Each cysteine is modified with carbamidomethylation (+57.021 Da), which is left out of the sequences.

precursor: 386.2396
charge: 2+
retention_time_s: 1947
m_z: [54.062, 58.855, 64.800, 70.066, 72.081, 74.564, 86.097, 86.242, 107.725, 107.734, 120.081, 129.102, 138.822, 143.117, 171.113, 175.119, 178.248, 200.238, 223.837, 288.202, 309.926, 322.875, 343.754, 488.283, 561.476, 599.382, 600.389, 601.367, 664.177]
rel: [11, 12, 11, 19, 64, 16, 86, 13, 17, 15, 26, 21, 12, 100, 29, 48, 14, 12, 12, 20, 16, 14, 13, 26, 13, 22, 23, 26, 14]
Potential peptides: {"AVLEALR": "strong"}
Mods: none
Calculated monoisotopic mass: 770.4650 Da
Mass error: -0.5 ppm
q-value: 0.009
Taxon: Aspergillus brasiliensis
Neutral mass: 770.465 Da
What each peak is: imm V 72.081 | imm L/I 86.097 | a2 143.117 | b2 171.113 | y1 175.119 | y2 288.202 | y4 488.283 | y5 601.367

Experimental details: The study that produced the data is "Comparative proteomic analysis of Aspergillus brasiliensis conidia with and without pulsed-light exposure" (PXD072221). This sample is of Aspergillus brasiliensis CBS 101740 origin. Sample details: strain: CBS 101740; material: conidia; treatment: untreated control; dose: 0 J/cm2. Protease used: trypsin. The spectra were recorded on Q Exactive HF.